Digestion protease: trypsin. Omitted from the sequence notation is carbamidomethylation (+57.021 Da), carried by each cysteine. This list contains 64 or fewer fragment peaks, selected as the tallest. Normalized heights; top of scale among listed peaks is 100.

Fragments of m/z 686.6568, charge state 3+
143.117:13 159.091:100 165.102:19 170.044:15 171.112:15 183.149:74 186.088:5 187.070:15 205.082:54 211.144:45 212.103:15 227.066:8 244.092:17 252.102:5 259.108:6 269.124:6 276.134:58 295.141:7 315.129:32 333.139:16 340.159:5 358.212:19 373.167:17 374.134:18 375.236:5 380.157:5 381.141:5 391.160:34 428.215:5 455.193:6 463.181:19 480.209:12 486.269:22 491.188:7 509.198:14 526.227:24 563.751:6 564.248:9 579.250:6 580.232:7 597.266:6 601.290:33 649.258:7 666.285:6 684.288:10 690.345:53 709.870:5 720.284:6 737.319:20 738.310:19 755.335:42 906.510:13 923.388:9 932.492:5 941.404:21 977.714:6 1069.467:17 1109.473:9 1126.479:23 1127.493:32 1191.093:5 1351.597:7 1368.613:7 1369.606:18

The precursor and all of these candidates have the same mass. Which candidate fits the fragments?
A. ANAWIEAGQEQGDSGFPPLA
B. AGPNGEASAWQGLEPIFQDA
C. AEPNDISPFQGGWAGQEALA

Choice B, AGPNGEASAWQGLEPIFQDA.

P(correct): 0.99
Peak identities: 143.12 internal-GL-CO, 159.09 immonium W, 171.11 internal-GL, 183.15 internal-PI-CO, 186.09 internal-QG, 187.07 y2-H2O, 205.08 y2, 211.14 internal-PI, 212.10 internal-PN, 244.09 internal-QD, 269.12 internal-GPN, 276.13 internal-FQ, 315.13 y3-H2O, 333.14 y3, 340.16 b4, 358.21 internal-PIF, 380.16 b5-NH3, 391.16 internal-FQD, 428.22 internal-QGLE, 463.18 y4-NH3, 480.21 y4, 486.27 internal-PIFQ, 509.20 b6-NH3, 526.23 b6, 579.25 b7-H2O, 580.23 b7-NH3, 597.27 b7, 666.29 b8-H2O, 684.29 b8, 690.35 y6, 737.32 b9-H2O, 738.31 b9-NH3, 755.34 b9, 923.39 b10-H2O, 941.40 b10, 1069.47 b11, 1109.47 b12-NH3, 1126.48 b12, 1351.60 b14-NH3, 1368.61 b14